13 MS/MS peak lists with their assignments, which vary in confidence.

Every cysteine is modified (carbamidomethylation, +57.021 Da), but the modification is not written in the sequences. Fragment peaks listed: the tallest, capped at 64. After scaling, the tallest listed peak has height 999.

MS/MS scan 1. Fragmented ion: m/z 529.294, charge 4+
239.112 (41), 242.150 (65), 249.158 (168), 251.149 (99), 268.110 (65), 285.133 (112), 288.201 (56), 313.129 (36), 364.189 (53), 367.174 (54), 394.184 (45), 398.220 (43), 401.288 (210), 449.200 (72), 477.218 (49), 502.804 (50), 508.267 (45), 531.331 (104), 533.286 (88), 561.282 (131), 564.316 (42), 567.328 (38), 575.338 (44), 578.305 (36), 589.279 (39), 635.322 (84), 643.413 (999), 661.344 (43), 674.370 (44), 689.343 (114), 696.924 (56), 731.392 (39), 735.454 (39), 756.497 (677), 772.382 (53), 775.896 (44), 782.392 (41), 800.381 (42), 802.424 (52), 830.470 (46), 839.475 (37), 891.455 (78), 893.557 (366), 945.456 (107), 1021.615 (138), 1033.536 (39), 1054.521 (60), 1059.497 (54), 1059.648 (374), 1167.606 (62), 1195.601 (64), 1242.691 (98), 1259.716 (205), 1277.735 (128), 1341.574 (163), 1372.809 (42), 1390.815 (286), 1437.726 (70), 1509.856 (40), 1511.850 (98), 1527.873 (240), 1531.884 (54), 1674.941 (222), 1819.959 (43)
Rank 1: YLYFHLQQQHLIELIR
Confidence: confident, 99%
Mods: none
Calculated mass: 2113.1473 Da
Bonds covered: 11 of 15
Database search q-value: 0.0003
Protein: Glucose-induced degradation protein 8 homolog (Gid8, Q9D7M1)
Measured neutral mass: 2113.147 Da
Marked peaks: 288.201 [y2+ +IR], 401.288 [y3+ +L], 643.413 [y5+ +IE], 756.497 [y6+ +L], 893.557 [y7+ +H], 1021.615 [y8+ +Q], 575.338 [y9++ +Q], 1277.735 [y10+ +Q], 1390.815 [y11+ +L], 1527.873 [y12+ +H], 1674.941 [y13+ +F], 1259.716 [y10-H2O+], 1372.809 [y11-H2O+], 1509.856 [y12-H2O+], 249.158 [a2+], 242.150 [internal-LQ], 251.149 [internal-HL], 285.133 [internal-FH], 394.184 [internal-QQH], 398.220 [internal-FHL], 561.282 [internal-LYFH]

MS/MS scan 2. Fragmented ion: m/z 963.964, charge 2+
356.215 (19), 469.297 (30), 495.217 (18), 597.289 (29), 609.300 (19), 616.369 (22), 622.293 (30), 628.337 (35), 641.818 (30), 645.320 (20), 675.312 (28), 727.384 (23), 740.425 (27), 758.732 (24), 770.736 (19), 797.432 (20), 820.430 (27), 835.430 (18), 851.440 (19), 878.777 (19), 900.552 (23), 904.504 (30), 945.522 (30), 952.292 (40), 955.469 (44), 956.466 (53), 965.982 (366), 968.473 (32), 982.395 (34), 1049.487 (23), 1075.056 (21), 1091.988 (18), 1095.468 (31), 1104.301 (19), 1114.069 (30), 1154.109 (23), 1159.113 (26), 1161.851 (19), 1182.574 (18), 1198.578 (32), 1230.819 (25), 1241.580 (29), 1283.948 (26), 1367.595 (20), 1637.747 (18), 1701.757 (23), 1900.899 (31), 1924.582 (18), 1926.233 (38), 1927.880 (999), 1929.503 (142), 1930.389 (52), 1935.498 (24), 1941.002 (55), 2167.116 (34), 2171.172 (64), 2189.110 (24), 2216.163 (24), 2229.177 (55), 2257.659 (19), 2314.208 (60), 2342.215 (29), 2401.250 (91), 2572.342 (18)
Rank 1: LLELFTDLSCNPETM[+15.9949]K
Confidence: fairly confident, 90%
Mods: oxidation on M15
Calculated mass: 1925.9115 Da
Bonds covered: 5 of 15
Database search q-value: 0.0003
Protein: BRO1 domain-containing protein BROX (Brox, Q8K2Q7)
Measured neutral mass: 1925.913 Da
Marked peaks: 982.395 [y8+], 1095.468 [y9+ +L], 356.215 [b3+ +LLE], 469.297 [b4+ +L], 616.369 [b5+ +F], 945.522 [b8+ +TDL]

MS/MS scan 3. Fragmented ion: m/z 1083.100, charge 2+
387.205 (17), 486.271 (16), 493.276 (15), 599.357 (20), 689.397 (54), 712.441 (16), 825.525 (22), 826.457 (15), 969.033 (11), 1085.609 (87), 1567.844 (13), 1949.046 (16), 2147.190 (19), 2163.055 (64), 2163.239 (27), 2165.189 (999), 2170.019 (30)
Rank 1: VMVGVIILYDHVHPVGAFAK
Confidence: fairly confident, 90%
Mods: none
Calculated mass: 2164.1867 Da
Bonds covered: 8 of 19
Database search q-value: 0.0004
Protein: CYFIP-related Rac1 interactor B (Cyrib, Q921M7)
Measured neutral mass: 2164.185 Da
Marked peaks: 493.276 [y5+], 689.397 [y7+ +PV], 826.457 [y8+ +H], 387.205 [b4+], 486.271 [b5+ +V], 599.357 [b6+ +I], 712.441 [b7+ +I], 825.525 [b8+ +L], 1085.609 [b10-H2O+], 2165.189 [p+]

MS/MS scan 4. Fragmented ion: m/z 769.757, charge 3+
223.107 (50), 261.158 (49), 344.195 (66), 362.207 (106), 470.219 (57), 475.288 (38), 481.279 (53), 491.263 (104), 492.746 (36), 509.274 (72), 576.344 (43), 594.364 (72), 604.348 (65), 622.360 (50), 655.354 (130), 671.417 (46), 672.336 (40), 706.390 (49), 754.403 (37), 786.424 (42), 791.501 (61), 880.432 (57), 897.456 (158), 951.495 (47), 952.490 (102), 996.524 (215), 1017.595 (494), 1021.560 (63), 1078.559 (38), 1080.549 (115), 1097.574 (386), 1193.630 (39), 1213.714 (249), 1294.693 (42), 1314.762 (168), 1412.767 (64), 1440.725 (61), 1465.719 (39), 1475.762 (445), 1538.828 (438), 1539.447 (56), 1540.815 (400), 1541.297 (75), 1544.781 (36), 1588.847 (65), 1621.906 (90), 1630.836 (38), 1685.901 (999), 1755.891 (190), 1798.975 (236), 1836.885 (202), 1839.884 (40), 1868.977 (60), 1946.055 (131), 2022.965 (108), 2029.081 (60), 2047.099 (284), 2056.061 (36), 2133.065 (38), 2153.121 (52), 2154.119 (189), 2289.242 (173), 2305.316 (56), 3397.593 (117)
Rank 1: LFTFLPLPEIDHIM[+15.9949]QLHVK
Confidence: fairly confident, 90%
Mods: oxidation on M14
Calculated mass: 2306.2497 Da
Bonds covered: 7 of 18
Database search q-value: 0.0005
Protein: Tyrosine--tRNA ligase, mitochondrial (Yars2, Q8BYL4)
Measured neutral mass: 2306.249 Da
Marked peaks: 1021.560 [y8+], 1475.762 [y12+], 1588.847 [y13+ +L], 1685.901 [y14+ +P], 1798.975 [y15+ +L], 1946.055 [y16+ +F], 2047.099 [y17+ +T], 261.158 [b2+ +LF], 362.207 [b3+ +T], 509.274 [b4+ +F], 622.360 [b5+ +L], 1621.906 [y14-CH4SO+], 2029.081 [y17-H2O+], 344.195 [b3-H2O+], 491.263 [b4-H2O+], 604.348 [b5-H2O+], 481.279 [a4+], 594.364 [a5+]

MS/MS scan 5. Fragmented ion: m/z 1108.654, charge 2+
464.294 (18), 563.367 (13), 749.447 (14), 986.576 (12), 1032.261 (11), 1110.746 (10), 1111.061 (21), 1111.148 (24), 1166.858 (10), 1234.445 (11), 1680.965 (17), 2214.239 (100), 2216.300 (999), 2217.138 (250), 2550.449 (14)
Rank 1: KVHVVWVNIGGLHAAVYLLK
Confidence: tentative, 60%
Measured neutral mass: 2215.293 Da
Marked peaks: 464.294 [b4+], 563.367 [b5+ +V], 749.447 [b6+ +W], 1680.965 [b16+], 986.576 [y18-NH3++], 2216.300 [p+]

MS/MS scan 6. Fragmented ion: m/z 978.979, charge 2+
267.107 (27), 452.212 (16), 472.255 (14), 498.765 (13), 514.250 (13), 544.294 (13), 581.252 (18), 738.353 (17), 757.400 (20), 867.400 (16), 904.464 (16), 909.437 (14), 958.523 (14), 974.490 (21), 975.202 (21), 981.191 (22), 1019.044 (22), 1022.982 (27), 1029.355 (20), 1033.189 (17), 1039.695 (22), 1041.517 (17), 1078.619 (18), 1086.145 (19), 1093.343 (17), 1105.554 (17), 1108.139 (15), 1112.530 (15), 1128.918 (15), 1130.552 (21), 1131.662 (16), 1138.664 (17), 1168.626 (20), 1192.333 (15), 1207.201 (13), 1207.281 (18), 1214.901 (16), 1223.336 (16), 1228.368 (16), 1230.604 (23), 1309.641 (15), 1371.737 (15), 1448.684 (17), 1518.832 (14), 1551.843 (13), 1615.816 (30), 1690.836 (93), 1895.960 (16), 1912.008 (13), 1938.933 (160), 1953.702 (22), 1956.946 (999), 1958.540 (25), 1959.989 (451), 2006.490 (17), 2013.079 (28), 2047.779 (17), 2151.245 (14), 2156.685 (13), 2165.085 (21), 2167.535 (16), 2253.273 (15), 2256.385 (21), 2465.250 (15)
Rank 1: EHPNLFEWFCVHTLK
Confidence: fairly confident, 90%
Mods: only the fixed ones
Calculated mass: 1955.9352 Da
Bonds covered: 5 of 14
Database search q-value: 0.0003
Protein: Protein disulfide isomerase Creld2 (Creld2, Q9CYA0)
Measured neutral mass: 1955.943 Da
Marked peaks: 757.400 [y6+], 904.464 [y7+ +F], 1690.836 [y13+], 267.107 [b2+ +EH], 738.353 [b6+], 867.400 [b7+ +E], 1956.946 [p+]

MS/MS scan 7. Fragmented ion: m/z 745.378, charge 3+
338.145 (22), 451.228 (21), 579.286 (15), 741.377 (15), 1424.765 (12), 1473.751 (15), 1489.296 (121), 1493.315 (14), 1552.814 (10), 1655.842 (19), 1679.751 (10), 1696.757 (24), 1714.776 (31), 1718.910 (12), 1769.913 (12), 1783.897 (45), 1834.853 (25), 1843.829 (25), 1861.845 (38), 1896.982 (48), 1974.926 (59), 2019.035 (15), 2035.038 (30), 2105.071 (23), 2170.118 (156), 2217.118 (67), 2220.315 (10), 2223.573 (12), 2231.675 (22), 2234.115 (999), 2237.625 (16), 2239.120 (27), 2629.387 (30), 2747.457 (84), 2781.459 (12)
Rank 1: [+42.0106]-SAHLQWM[+15.9949]VVRNCSSFLIK
Confidence: fairly confident, 90%
Mods: acetylation on the N-terminus and oxidation on M7
Calculated mass: 2233.1136 Da
Bonds covered: 7 of 17
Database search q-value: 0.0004
Protein: Large ribosomal subunit protein eL28 (Rpl28, P41105)
Measured neutral mass: 2233.112 Da
Marked peaks: 1655.842 [y13+], 1783.897 [y14+ +Q], 1896.982 [y15+ +L], 2105.071 [y17+ +AH], 338.145 [b3+ +[+42.0106]-SAH], 451.228 [b4+ +L], 579.286 [b5+ +Q], 1714.776 [b14+], 1861.845 [b15+ +F], 1974.926 [b16+ +L], 1696.757 [b14-H2O+], 1843.829 [b15-H2O+], 2234.115 [p+]

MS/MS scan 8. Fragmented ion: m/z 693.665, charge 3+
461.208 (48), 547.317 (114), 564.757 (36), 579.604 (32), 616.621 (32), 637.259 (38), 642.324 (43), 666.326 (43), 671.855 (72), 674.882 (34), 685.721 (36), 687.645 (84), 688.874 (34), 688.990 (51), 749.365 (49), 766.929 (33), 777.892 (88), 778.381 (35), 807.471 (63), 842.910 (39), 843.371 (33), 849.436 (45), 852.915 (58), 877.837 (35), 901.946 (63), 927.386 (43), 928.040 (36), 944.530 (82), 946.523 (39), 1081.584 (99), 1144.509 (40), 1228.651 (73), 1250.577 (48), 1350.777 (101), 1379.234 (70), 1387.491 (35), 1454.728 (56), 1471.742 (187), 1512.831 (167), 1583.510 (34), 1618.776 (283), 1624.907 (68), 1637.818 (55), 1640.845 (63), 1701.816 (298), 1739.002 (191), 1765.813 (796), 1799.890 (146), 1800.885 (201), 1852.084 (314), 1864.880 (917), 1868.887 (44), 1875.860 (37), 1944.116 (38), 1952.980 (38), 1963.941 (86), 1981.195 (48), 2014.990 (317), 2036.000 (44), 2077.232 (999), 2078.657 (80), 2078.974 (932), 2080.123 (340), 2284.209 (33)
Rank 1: DVVM[+15.9949]M[+15.9949]ENFHHIFATLSR
Confidence: confident, 99%
Mods: oxidation on M4 and oxidation on M5
Calculated mass: 2077.9714 Da
Bonds covered: 11 of 16
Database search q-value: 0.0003
Protein: Exocyst complex component 1 (Exoc1, Q8R3S6)
Measured neutral mass: 2077.973 Da
Marked peaks: 547.317 [y5+], 807.471 [y7+ +IF], 944.530 [y8+ +H], 1081.584 [y9+ +H], 1228.651 [y10+ +F], 671.855 [y11++ +N], 1471.742 [y12+ +E], 1618.776 [y13+ +M[+15.9949]], 1765.813 [y14+ +M[+15.9949]], 1864.880 [y15+ +V], 1963.941 [y16+ +V], 461.208 [b4+], 1454.728 [y12-NH3+], 1701.816 [y14-CH4SO+], 1800.885 [y15-CH4SO+], 2078.974 [p+]

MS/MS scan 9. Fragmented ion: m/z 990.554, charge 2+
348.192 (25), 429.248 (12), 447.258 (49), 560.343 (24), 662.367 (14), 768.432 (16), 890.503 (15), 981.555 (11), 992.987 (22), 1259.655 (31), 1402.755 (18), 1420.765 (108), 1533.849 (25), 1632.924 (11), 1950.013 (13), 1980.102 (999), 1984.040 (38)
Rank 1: SLFVLPHTDHLVGYIIR
Confidence: fairly confident, 90%
Mods: none
Calculated mass: 1979.0993 Da
Bonds covered: 5 of 16
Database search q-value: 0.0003
Protein: Trafficking protein particle complex subunit 11 (Trappc11, B2RXC1)
Measured neutral mass: 1979.093 Da
Marked peaks: 662.367 [y11++], 1420.765 [y12+ +P], 1533.849 [y13+ +L], 1632.924 [y14+ +V], 890.503 [y15++ +F], 348.192 [b3+ +SLF], 447.258 [b4+ +V], 560.343 [b5+ +L], 1402.755 [y12-H2O+], 429.248 [b4-H2O+], 981.555 [p-H2O++], 1980.102 [p+]

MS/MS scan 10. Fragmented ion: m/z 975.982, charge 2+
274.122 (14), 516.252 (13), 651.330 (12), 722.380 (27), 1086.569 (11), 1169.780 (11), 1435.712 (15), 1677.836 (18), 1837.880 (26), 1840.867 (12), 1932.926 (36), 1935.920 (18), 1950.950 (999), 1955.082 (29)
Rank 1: ICLEYWNHLAAELYR
Confidence: fairly confident, 90%
Mods: only the fixed ones
Calculated mass: 1949.9458 Da
Bonds covered: 5 of 14
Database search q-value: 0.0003
Protein: Exportin-1 (Xpo1, Q6P5F9)
Measured neutral mass: 1949.949 Da
Marked peaks: 722.380 [y6+], 1086.569 [y9+ +NHL], 1435.712 [y11+ +YW], 1677.836 [y13+ +LE], 1837.880 [y14+ +C], 274.122 [b2+ +IC], 516.252 [b4+ +LE], 1950.950 [p+]

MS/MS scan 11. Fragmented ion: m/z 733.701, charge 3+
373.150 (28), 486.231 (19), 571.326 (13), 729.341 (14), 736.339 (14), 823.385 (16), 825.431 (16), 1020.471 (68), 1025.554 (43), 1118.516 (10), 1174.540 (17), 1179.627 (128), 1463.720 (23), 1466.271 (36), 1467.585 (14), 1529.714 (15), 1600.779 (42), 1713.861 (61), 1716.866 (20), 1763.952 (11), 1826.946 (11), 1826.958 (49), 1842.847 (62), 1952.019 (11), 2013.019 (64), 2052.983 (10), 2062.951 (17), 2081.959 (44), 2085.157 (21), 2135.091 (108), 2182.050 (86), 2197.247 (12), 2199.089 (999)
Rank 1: DAWLLHM[+15.9949]HPGPWAWQPLK
Confidence: confident, 99%
Mods: oxidation on M7
Calculated mass: 2198.0884 Da
Bonds covered: 10 of 17
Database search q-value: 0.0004
Protein: F-box only protein 42 (Fbxo42, Q6PDJ6)
Measured neutral mass: 2198.081 Da
Marked peaks: 1025.554 [y8+], 1179.627 [y10+ +PG], 1463.720 [y12+ +M[+15.9949]H], 1600.779 [y13+ +H], 1713.861 [y14+ +L], 1826.958 [y15+ +L], 2013.019 [y16+ +W], 373.150 [b3+ +DAW], 486.231 [b4+ +L], 1020.471 [b8+], 1174.540 [b10+ +PG], 729.341 [b12++ +PW], 1842.847 [b15+ +AWQ], 2052.983 [b17+ +PL], 2199.089 [p+]

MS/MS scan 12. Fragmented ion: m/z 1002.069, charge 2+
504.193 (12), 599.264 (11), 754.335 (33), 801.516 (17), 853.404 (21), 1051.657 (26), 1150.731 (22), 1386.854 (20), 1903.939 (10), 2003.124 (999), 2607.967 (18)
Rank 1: SADETIHVVHLILSSLLR
Confidence: fairly confident, 90%
Mods: none
Calculated mass: 2002.1211 Da
Bonds covered: 6 of 17
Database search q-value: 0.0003
Measured neutral mass: 2002.123 Da
Marked peaks: 801.516 [y7+], 1051.657 [y9+ +HL], 1150.731 [y10+ +V], 1386.854 [y12+ +HV], 504.193 [b5+], 754.335 [b7+ +IH], 853.404 [b8+ +V], 599.264 [b6-H2O+], 2003.124 [p+]

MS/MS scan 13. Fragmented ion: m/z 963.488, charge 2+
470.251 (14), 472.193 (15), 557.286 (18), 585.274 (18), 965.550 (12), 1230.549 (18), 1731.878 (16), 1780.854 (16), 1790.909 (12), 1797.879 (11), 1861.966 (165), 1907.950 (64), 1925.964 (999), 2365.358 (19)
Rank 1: HGYNIEQALGM[+15.9949]LLWHK
Confidence: fairly confident, 90%
Mods: oxidation on M11
Calculated mass: 1924.9618 Da
Bonds covered: 5 of 15
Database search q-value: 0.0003
Protein: REST corepressor 2 (Rcor2, Q8C796)
Measured neutral mass: 1924.961 Da
Marked peaks: 470.251 [y3+ +WHK], 1731.878 [y14+], 472.193 [b4+], 585.274 [b5+ +I], 1230.549 [b11+], 1925.964 [p+]

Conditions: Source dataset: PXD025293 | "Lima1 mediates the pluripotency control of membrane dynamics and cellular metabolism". This sample is of Mus musculus origin. Enzymatic digestion was performed using trypsin. The mass spectrometer used for acquisition was timsTOF Pro. The software merged each recognised isotope cluster into one peak at charge 1.